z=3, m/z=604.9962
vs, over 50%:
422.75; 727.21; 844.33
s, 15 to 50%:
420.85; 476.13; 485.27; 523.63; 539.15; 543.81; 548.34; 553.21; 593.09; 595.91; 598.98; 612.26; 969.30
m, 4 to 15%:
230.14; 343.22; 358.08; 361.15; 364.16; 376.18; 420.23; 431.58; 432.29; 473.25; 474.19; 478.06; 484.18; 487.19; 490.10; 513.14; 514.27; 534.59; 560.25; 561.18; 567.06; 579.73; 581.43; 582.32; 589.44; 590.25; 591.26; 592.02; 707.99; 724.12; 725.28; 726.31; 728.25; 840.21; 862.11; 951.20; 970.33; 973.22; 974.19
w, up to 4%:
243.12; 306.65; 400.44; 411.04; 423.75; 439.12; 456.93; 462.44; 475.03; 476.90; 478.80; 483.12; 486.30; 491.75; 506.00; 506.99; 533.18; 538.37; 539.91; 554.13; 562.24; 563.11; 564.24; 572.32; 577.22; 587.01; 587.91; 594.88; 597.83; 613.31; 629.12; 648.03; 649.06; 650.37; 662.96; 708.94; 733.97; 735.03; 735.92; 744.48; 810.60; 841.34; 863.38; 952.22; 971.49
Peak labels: y8 (844.33) | y8^2+ (422.75) | y9 +E (973.22) | y10^2+ +L (543.81) | b3 +[TMT6plex]-AVL (513.14) | b4 +V (612.26) | b5 +D (727.21) | b6 +L (840.21) | b6^2+ (420.85) | b7 +E (969.30) | b7-H2O^2+ (476.13) | b9-H2O^2+ (553.21) | b7^2+ or a3 (485.27) | prec-H2O^3+ (598.98) | b3 isotope (514.27) | b4 isotope (613.31) | b5 isotope (728.25) | b6 isotope (841.34) | b7 isotope (970.33) | y9 isotope (974.19)
Plausible peptides: {"[TMT6plex]-AVLVDLEPGTMDS[Dehydrated]VR": "low", "[TMT6plex]-AVLVDLEPGT[Dehydrated]MDSVR": "very low", "[TMT6plex]-AVLVDLEPGTMD[Dehydrated]SVR": "very low"}
Measured neutral mass: 1811.967 Da

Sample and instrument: Derived from Mus musculus. enzyme=trypsin. MS/MS fragmentation: CID. MS2 resolution: low (0.5 m/z tolerance).